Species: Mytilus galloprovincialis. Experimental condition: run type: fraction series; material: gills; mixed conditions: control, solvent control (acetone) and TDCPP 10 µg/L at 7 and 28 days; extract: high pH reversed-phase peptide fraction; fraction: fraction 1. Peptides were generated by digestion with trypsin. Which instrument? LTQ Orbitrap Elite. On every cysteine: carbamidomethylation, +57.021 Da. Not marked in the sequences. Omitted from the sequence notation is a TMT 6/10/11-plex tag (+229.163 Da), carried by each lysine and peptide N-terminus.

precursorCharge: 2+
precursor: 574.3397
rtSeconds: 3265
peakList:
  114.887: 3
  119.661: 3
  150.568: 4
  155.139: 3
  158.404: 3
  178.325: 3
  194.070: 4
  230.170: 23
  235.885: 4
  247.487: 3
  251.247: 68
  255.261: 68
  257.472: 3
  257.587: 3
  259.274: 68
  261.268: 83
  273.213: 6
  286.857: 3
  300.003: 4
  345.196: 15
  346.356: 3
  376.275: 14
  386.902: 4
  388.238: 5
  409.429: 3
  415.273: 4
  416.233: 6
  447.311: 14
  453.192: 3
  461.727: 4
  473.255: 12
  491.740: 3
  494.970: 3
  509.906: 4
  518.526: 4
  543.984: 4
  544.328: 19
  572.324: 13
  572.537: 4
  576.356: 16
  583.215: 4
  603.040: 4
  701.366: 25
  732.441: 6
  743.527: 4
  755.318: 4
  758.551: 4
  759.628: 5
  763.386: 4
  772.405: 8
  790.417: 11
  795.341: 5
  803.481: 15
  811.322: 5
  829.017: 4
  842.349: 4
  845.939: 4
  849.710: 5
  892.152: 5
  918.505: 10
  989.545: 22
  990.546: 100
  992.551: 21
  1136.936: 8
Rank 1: DAGVEAK (prob. 99%)
Modified residues: only the fixed ones
Monoisotopic mass: 1146.6650 Da
Error: -0.2 ppm
Share of listed intensity explained: 24%
Backbone bonds with an ion: 6 of 6
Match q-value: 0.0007
Source protein: NAD(P) transhydrogenase, mitochondrial (MGAL_10B079845, A0A8B6HSX3)
Residues: 89-95
Annotation:
tag ion: 230.170
b1: 345.196
y1: 376.275
a2: 388.238
b2: 416.233
y2: 447.311
b3: 473.255
a4: 544.328
b4: 572.324
y3: 576.356
b5: 701.366
y5: 732.441
b6: 772.405
y6: 803.481